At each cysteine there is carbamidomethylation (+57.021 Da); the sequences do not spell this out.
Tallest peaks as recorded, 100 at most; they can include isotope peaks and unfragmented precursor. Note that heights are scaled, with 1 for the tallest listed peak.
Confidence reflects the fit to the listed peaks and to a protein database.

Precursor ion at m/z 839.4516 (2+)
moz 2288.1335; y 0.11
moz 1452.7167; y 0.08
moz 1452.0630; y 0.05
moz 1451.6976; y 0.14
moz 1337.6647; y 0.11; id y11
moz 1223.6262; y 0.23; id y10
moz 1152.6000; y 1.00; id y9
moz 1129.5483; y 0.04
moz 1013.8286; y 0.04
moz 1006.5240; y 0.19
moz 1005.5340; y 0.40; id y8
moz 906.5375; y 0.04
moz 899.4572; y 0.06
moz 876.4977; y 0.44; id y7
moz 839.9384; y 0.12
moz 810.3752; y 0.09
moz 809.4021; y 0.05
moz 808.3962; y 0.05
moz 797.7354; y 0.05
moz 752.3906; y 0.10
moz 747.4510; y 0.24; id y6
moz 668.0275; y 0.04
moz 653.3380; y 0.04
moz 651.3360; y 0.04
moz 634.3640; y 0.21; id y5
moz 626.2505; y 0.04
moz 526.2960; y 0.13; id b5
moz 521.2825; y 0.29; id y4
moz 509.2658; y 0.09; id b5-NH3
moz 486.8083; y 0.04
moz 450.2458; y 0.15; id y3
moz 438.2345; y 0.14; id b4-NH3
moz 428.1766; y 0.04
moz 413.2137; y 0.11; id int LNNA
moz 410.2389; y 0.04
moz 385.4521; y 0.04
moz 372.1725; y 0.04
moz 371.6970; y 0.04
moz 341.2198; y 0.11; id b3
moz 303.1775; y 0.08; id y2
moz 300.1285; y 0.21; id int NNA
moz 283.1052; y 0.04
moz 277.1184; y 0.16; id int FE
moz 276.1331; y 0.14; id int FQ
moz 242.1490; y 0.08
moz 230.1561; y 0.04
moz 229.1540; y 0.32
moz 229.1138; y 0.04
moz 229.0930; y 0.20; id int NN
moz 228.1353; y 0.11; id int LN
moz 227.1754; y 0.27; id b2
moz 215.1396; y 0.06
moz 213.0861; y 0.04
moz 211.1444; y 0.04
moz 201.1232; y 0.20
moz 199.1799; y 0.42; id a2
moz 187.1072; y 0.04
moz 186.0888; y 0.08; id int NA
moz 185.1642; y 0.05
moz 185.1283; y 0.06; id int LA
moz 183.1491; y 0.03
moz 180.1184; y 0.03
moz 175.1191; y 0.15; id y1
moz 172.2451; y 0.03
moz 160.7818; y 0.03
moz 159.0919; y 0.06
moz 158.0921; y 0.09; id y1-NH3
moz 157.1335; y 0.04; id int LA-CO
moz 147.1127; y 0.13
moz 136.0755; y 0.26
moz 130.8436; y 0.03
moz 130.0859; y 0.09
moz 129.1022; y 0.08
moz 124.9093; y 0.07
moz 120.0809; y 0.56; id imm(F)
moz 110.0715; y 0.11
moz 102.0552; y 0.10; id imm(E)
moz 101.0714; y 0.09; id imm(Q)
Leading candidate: LLNNAFEELLAFQR
Chance of being right: 99%
Modified residues: none | Chemical formula: C77H120N20O22 | Calculated mass: 1676.8886 Da | Mass error: +0.0 ppm | Share of listed intensity explained: 65% | Observed mass: 1676.889 Da

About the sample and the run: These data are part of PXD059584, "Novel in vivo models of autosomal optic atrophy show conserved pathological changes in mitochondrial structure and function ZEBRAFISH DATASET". The sample was sourced from Danio rerio. Conditions of this sample: material: larval heads. Peptides were generated by digestion with trypsin. Instrument | Q Exactive. The peak lists were processed by MaxQuant, which moves fragments of known charge to their 1+ m/z.